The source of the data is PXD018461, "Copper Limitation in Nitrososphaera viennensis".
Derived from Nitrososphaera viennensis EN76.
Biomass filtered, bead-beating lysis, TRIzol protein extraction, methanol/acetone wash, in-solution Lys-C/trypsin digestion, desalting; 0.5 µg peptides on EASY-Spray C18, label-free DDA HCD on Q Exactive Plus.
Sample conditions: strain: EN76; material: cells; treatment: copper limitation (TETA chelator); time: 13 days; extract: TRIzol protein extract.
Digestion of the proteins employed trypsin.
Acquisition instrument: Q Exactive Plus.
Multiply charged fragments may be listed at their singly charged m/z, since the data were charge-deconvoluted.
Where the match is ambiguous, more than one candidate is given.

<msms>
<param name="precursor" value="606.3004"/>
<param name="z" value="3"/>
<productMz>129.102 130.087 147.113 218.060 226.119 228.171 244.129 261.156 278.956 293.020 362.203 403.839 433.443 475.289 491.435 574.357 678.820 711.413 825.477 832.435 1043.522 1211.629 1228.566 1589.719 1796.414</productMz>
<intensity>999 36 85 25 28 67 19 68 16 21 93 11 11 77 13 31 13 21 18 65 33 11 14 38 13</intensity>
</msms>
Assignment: VKSDNTESMNHVITNK
Match confidence: 99%
Mods: none
Calculated monoisotopic mass: 1815.8785 Da
Bond coverage: 8 of 15
Organism: Nitrososphaera viennensis
Neutral mass: 1815.879 Da
Order taken from the database: V1-K2, S3-E7, S8-N10
Assigned peaks: 147.113 is y1, 261.156 is y2, 362.203 is y3, 475.289 is y4, 574.357 is y5, 711.413 is y6, 1043.522 is y9, 1589.719 is y14, 228.171 is b2, 129.102 is y1-H2O, 130.087 is y1-NH3, 244.129 is y2-NH3